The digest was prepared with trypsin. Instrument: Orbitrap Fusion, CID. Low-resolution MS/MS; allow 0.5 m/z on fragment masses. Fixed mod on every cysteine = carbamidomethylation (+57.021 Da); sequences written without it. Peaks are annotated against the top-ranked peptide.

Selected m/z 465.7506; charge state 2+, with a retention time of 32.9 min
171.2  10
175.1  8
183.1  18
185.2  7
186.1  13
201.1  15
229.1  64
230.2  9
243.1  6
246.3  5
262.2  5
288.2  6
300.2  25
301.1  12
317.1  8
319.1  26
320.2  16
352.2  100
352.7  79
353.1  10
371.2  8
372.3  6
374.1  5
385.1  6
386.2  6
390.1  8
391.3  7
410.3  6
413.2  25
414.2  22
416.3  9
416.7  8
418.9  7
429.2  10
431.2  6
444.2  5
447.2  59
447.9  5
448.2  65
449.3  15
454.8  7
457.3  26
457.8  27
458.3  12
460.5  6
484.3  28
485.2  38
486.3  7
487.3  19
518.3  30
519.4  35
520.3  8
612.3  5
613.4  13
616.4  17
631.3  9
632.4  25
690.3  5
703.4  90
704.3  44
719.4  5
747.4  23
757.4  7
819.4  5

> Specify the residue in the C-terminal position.
Residue: arginine (R).

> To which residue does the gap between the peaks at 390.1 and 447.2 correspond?
They sit 57.1 apart, and that matches glycine (G) (residue mass 57.0).

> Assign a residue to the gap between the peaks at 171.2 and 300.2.
The distance between the peaks is 129.0, which fits the residue mass of glutamate (E), 129.0.

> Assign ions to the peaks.
y(1) +R 175.1, y(2) +S 262.2, y(3) +G 319.1, y(4) +A 390.1, y(5) +G 447.2, y(6) +A 518.3, y(7) +L 631.3, b(2) +LG 171.2, b(3) +E 300.2, b(4) +L 413.2, b(5) +A 484.3, b(7) +GA 612.3, y(5)-H2O 429.2

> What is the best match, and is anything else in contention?
LGELAGAGSR
Certainty: 0.99
Alternative assignments: none close

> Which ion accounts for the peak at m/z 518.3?
It is y(6) at m/z 518.3: the last 6 residues (AGAGSR), charge 1+.

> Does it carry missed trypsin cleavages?
Missed sites: 0.

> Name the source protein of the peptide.
t-SNARE coiled-coil homology domain-containing protein (AB1Y20_016694, A0AB34IDR0), residues 59 to 68.